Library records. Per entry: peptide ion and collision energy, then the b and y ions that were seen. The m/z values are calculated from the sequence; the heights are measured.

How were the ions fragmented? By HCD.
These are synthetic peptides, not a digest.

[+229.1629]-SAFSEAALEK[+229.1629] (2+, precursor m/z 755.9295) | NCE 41
317.202 | 78 [b1]
376.276 | 100 [y1]
388.239 | 85 [b2]
505.318 | 57 [y2]
535.308 | 57 [b3]
618.402 | 47 [y3]
622.340 | 37 [b4]
689.440 | 39 [y4]
751.382 | 86 [b5]
760.477 | 38 [y5]
822.419 | 81 [b6]
889.519 | 12 [y6]
893.457 | 75 [b7]
976.551 | 25 [y7]
1006.541 | 26 [b8]
1123.620 | 15 [y8]
1135.583 | 20 [b9]
1194.657 | 10 [y9]

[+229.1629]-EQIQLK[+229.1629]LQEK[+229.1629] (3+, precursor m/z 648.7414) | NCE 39
359.213 | 91 [b1]
376.276 | 86 [y1]
487.271 | 100 [b2]
505.318 | 55 [y2]
552.363 | 32 [y5(2+)]
599.882 | 86 [b6(2+)]
608.905 | 27 [y6(2+)]
633.377 | 68 [y3]
656.424 | 36 [b7(2+)]
672.934 | 36 [y7(2+)]
720.453 | 36 [b8(2+)]
728.414 | 59 [b4]
729.476 | 27 [y8(2+)]
746.461 | 64 [y4]
784.974 | 27 [b9(2+)]
793.506 | 32 [y9(2+)]
841.498 | 32 [b5]
1103.719 | 9 [y5]
1216.803 | 5 [y6]

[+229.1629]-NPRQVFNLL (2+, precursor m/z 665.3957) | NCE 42
132.102 | 6 [y1]
245.186 | 11 [y2]
344.213 | 66 [b1]
363.216 | 24 [b4(2+)]
412.751 | 16 [b5(2+)]
441.266 | 4 [b2]
486.285 | 30 [b6(2+)]
543.306 | 100 [b7(2+)]
597.367 | 12 [b3]
599.848 | 10 [b8(2+)]
824.494 | 6 [b5]
971.562 | 6 [b6]
986.578 | 22 [y8]
1085.605 | 17 [b7]

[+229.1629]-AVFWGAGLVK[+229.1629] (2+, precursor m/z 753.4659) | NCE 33
301.207 | 74 [b1]
376.276 | 84 [y1]
400.276 | 99 [b2]
475.344 | 33 [y2]
547.344 | 88 [b3]
588.428 | 12 [y3]
645.450 | 42 [y4]
716.487 | 27 [y5]
733.423 | 48 [b4]
773.508 | 100 [y6]
790.445 | 25 [b5]
861.482 | 26 [b6]
918.503 | 17 [b7]
959.588 | 54 [y7]
1031.588 | 26 [b8]
1106.656 | 58 [y8]
1130.656 | 22 [b9]
1205.724 | 23 [y9]

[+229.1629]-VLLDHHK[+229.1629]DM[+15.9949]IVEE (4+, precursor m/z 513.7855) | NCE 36
148.060 | 37 [y1]
277.103 | 3 [y2]
329.239 | 7 [b1]
404.250 | 6 [b5(2+)]
434.608 | 9 [b7(3+)]
442.323 | 9 [b2]
472.779 | 8 [b6(2+)]
472.950 | 71 [b8(3+)]
521.962 | 100 [b9(3+)]
555.407 | 4 [b3]
559.657 | 39 [b10(3+)]
592.680 | 14 [b11(3+)]
635.694 | 7 [b12(3+)]
651.408 | 3 [b7(2+)]
670.434 | 59 [b4]
708.922 | 4 [b8(2+)]
782.440 | 2 [b9(2+)]
807.493 | 17 [b5]

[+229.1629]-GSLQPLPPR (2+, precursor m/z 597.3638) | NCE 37
175.119 | 18 [y1]
272.172 | 4 [y2]
287.192 | 4 [b1]
369.224 | 25 [y3]
374.224 | 12 [b2]
482.309 | 2 [y4]
487.308 | 22 [b3]
579.361 | 25 [y5]
615.366 | 100 [b4]
707.420 | 6 [y6]
712.419 | 12 [b5]
820.504 | 6 [y7]
825.503 | 48 [b6]
907.536 | 7 [y8]

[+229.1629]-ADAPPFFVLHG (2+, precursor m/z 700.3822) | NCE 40
213.098 | 100 [y2]
301.207 | 8 [b1]
326.182 | 12 [y3]
416.234 | 69 [b2]
425.251 | 2 [y4]
487.271 | 96 [b3]
584.324 | 30 [b4]
681.377 | 3 [b5]
828.445 | 64 [b6]
913.493 | 1 [y8]
975.514 | 28 [b7]
1074.582 | 8 [b8]
1187.666 | 2 [b9]

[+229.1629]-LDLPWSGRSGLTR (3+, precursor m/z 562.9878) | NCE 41
175.119 | 39 [y1]
276.167 | 3 [y2]
343.254 | 9 [b1]
345.206 | 1 [y6(2+)]
373.717 | 3 [y7(2+)]
389.251 | 3 [y3]
417.233 | 3 [y8(2+)]
446.272 | 8 [y4]
458.281 | 100 [b2]
510.273 | 2 [y9(2+)]
533.304 | 18 [y5]
558.799 | 22 [y10(2+)]
571.365 | 80 [b3]
577.830 | 4 [b8(2+)]
615.341 | 68 [y11(2+)]
649.856 | 6 [b10(2+)]
668.418 | 5 [b4]
672.855 | 8 [y12(2+)]
706.398 | 5 [b11(2+)]
756.922 | 8 [b12(2+)]
833.459 | 2 [y8]
854.497 | 5 [b5]
941.529 | 2 [b6]
998.551 | 1 [b7]
1019.538 | 1 [y9]
1116.591 | 4 [y10]

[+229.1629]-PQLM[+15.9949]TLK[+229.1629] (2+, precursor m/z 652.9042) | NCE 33
376.276 | 100 [y1]
455.282 | 58 [b2]
489.360 | 55 [y2]
568.366 | 58 [b3]
590.407 | 33 [y3]
737.443 | 17 [y4]
816.449 | 17 [b5]
850.527 | 14 [y5]
929.533 | 12 [b6]

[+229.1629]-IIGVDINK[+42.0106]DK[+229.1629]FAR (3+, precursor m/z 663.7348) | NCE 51
175.119 | 66 [y1]
246.156 | 14 [y2]
343.254 | 100 [b1]
375.745 | 17 [y4(2+)]
393.224 | 12 [y3]
433.258 | 1 [y5(2+)]
456.338 | 27 [b2]
513.360 | 48 [b3]
575.333 | 4 [y7(2+)]
612.428 | 11 [b4]
620.361 | 2 [b9(2+)]
631.875 | 1 [y8(2+)]
727.455 | 34 [b5]
750.482 | 11 [y4]
840.539 | 1 [b6]
865.509 | 2 [y5]
954.582 | 1 [b7]
1035.615 | 1 [y6]
1149.658 | 2 [y7]
1262.742 | 2 [y8]
1377.769 | 1 [y9]

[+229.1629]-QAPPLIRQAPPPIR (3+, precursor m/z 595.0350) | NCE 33
175.119 | 84 [y1]
290.184 | 11 [y5(2+)]
358.229 | 28 [b1]
385.256 | 3 [y3]
429.266 | 42 [b2]
467.783 | 3 [y8(2+)]
482.309 | 8 [y4]
503.324 | 34 [b7(2+)]
524.325 | 2 [y9(2+)]
526.319 | 5 [b3]
567.353 | 21 [b8(2+)]
579.361 | 49 [y5]
602.872 | 100 [b9(2+)]
629.393 | 4 [y11(2+)]
650.398 | 19 [y6]
651.398 | 29 [b10(2+)]
677.919 | 36 [y12(2+)]
699.925 | 15 [b11(2+)]
713.438 | 32 [y13(2+)]
736.456 | 25 [b5]
748.451 | 10 [b12(2+)]
778.457 | 22 [y7]
804.993 | 41 [b13(2+)]
849.540 | 7 [b6]

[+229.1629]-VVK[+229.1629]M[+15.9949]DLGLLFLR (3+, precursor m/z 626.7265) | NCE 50
175.119 | 100 [y1]
288.203 | 13 [y2]
329.239 | 79 [b1]
393.286 | 10 [b3(2+)]
428.307 | 38 [b2]
435.271 | 11 [y3]
524.317 | 7 [b5(2+)]
548.355 | 10 [y4]
580.859 | 2 [b6(2+)]
609.370 | 5 [b7(2+)]
661.440 | 4 [y5]
718.461 | 13 [y6]
831.545 | 62 [y7]
946.572 | 11 [y8]
1330.817 | 1 [b8]